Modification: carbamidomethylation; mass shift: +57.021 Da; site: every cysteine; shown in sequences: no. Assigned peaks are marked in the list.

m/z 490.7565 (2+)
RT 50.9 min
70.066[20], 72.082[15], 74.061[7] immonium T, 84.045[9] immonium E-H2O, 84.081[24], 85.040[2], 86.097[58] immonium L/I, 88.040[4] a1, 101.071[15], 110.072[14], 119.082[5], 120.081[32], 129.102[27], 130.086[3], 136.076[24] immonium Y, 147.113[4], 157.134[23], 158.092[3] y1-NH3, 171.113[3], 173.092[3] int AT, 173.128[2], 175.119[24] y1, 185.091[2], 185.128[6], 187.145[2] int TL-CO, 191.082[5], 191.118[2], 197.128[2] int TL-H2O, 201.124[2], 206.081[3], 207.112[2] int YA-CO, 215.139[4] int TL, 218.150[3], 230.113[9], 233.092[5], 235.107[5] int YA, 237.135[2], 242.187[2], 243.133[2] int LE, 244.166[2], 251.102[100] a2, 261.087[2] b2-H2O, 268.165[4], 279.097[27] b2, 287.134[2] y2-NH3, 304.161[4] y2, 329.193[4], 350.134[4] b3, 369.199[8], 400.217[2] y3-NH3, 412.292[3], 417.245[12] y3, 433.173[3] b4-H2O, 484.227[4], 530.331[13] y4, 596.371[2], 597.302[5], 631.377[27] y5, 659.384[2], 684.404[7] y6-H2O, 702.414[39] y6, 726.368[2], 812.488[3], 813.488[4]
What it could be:
* DYATLLER (secure, 99%)
Modifications: none; Chemical formula: C43H69N11O15; Mass error: +1.0 ppm; Intensity explained: 59%; Bonds covered: 6 of 7; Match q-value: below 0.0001

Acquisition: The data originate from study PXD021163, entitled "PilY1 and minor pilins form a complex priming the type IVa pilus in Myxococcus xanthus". Sample: Myxococcus xanthus DK 1622. Enzyme: trypsin. What were the spectra measured on? Q Exactive.